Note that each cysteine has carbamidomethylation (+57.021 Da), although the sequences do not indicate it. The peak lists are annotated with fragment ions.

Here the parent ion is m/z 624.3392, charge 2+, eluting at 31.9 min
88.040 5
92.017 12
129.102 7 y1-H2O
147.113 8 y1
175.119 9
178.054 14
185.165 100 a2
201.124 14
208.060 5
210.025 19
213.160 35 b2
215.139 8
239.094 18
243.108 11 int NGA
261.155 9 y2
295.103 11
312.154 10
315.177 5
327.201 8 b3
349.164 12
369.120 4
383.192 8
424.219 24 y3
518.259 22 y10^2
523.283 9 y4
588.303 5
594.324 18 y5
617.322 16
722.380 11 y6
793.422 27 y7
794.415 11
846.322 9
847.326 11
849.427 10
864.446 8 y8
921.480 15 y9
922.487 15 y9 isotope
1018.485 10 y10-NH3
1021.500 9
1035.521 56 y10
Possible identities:
* LVNGAAQAVYNK [confident, 99%]
Precursor mass error: -2.5 ppm
Bonds covered: 10 of 11
From protein: C-phycocyanin alpha subunit (cpcA, Q54715)
Residues: 51-62
Taxon: Synechocystis sp.
Measured neutral mass: 1246.664 Da

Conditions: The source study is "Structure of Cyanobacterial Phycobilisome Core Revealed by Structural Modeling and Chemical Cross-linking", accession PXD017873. Species sampled: Synechocystis sp. PCC 6803 substr. GT-S. The sample: treatment: BS3 chemical cross-linking. Digest: trypsin. The spectra were recorded on Q Exactive HF.